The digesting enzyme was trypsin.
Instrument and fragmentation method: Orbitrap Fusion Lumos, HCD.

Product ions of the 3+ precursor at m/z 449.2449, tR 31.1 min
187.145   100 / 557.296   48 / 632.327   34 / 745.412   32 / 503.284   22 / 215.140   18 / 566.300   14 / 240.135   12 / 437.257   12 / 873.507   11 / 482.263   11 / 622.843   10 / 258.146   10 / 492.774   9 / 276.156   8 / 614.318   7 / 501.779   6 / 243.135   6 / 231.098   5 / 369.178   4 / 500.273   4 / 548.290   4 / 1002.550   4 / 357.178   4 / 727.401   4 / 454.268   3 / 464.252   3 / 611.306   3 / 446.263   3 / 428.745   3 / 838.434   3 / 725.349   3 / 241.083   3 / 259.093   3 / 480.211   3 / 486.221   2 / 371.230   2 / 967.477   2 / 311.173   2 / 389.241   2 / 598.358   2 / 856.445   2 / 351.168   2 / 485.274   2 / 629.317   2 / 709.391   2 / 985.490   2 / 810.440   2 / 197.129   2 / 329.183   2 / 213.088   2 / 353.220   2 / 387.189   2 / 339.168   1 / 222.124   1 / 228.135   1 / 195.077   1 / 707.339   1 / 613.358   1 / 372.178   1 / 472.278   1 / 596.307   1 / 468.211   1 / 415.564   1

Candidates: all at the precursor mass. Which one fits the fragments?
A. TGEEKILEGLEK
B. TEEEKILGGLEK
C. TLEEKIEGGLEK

C
Matches among the b and y ions: 4 for A, 6 for B and 13 for C.

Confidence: 0.99
Peaks accounted for:
m/z 276.156: y(2)
m/z 389.241: y(3)
m/z 446.263: y(4)
m/z 503.284: y(5)
m/z 632.327: y(6)
m/z 745.412: y(7)
m/z 873.507: y(8)
m/z 437.257: y(8)(2+)
m/z 1002.550: y(9)
m/z 501.779: y(9)(2+)
m/z 566.300: y(10)(2+)
m/z 622.843: y(11)(2+)
m/z 415.564: y(11)(3+)
m/z 215.140: b(2)
m/z 258.146: y(2)-18
m/z 371.230: y(3)-18
m/z 485.274: y(5)-18
m/z 614.318: y(6)-18
m/z 727.401: y(7)-18
m/z 428.745: y(8)-17(2+)
m/z 492.774: y(9)-18(2+)
m/z 557.296: y(10)-18(2+)
m/z 197.129: b(2)-18
m/z 187.145: a(2)
m/z 228.135: internal GGL
m/z 231.098: internal EE-28
m/z 241.083: internal EE-18
m/z 243.135: internal LE
m/z 259.093: internal EE
m/z 357.178: internal IEGG
m/z 369.178: internal EEK-18
m/z 372.178: internal LEE
m/z 387.189: internal EEK
m/z 500.273: internal LEEK